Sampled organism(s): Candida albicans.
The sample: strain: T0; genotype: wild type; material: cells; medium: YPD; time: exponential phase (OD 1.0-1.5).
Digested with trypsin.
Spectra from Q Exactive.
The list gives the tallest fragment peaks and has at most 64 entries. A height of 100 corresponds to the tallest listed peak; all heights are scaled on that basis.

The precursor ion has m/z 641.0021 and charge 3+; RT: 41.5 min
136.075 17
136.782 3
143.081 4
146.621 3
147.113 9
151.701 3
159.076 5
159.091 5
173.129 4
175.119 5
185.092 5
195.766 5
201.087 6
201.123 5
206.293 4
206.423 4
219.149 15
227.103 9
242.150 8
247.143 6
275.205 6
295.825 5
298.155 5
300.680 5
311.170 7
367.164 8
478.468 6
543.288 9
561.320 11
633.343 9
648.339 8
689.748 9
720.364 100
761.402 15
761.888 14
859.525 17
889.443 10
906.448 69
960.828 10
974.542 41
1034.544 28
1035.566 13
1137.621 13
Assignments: y1 +K at 147.11, y2 +K at 275.21, y8 at 859.53, y9 +N(+0.98) at 974.54, y10 +Y at 1137.62, y12 2+ +GT at 648.34, y14 2+ +PE at 761.40, b2 +LQ at 242.15, b3-H2O at 311.17, imm(Y) at 136.08
First choice: LQSAPEGTYN(+0.98)GSLDVIKK
Est. probability: 90%
Mods: deamidation on N10
Molecular formula: C84H137N21O30
Monoisotopic mass: 1919.9840 Da
Mass error: +0.2 ppm
Bonds covered: 8 of 17
Protein's organism: Candida albicans
Measured neutral mass: 1919.984 Da
Residues whose order the peaks leave open: L1-Q2, S3-A4, P5-E6, G7-T8, G11-I16